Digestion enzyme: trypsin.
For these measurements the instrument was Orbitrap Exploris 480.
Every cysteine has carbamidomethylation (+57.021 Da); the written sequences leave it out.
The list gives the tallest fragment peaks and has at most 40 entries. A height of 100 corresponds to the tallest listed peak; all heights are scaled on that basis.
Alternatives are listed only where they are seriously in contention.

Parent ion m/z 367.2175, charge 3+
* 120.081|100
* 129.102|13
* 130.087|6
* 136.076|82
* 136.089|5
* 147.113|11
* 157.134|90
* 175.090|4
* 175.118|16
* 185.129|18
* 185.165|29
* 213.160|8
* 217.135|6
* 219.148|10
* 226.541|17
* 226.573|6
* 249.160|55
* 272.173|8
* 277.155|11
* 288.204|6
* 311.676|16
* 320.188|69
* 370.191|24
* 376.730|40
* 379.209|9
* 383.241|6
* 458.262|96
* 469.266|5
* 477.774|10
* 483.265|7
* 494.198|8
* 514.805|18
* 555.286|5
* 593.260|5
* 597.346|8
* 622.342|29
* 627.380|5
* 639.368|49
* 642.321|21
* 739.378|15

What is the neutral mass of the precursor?
The value is 1098.631 Da, the product of (m/z − 1.00728) and 3.

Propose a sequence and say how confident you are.
ALYLPNRPR, probability 0.99

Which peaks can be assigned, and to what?
458.262 y7(2+); 157.134 a2; 136.076 Imm-Y; 320.188 y5(2+); 249.160 int. LY-CO; 639.368 y5; 376.730 y6(2+); 622.342 y5-NH3; 185.129 b2; 514.805 y8(2+); 175.118 y1; 311.676 y5-NH3(2+); 277.155 int. LY; 272.173 y2

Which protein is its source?
Bifunctional NAD(P)H-hydrate repair enzyme (nnrE, A0AAE5XAK4), residues 232 to 240.

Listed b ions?
b2.

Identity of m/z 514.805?
Peak at m/z 514.805, assigned y8(2+): the last 8 residues (LYLPNRPR), charge 2+.